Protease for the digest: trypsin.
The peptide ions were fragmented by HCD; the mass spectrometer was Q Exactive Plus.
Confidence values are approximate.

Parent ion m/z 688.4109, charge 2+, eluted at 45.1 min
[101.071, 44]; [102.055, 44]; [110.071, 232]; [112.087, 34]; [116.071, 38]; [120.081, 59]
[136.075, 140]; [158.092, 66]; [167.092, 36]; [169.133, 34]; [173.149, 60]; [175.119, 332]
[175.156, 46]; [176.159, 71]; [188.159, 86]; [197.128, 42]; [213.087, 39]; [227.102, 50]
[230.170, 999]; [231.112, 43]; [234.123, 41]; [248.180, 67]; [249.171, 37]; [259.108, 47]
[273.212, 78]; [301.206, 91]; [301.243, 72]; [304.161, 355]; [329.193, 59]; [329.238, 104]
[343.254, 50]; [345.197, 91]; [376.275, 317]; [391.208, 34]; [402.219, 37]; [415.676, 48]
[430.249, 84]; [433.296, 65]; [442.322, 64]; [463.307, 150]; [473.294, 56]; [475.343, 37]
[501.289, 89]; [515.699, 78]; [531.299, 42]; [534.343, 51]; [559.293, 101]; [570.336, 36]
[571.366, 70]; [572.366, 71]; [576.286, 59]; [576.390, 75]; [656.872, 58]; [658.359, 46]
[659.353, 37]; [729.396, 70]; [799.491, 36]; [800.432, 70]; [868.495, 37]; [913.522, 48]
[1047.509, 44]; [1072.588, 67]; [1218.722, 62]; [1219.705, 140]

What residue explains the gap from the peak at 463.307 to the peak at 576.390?
Spacing 113.083 -> leucine or isoleucine (L/I), residue mass 113.084.

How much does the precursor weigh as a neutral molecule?
Mass (neutral) 1374.807 Da, computed as (m/z − 1.00728) × 2.

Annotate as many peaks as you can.
376.28 = y1 +K[TMT6plex]; 463.31 = y2 +S; 576.39 = y3 +L; 301.21 = b1 +[TMT6plex]-A; 430.25 = b2 +E; 559.29 = b3 +E; 800.43 = b5 +QL; 913.52 = b6 +L; 273.21 = a1; 531.30 = a3; 101.07 = imm(Q); 102.06 = imm(E); 230.17 = cleaved tag

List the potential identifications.
1) [TMT6plex]-AEEQLLSK[TMT6plex] (0.99)

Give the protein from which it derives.
Microspherule protein 1 (Mcrs1, Q99L90), residues 212 to 219.

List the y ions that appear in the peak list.
y1, y2 and y3.

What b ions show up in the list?
b1, b2, b3, b5 and b6.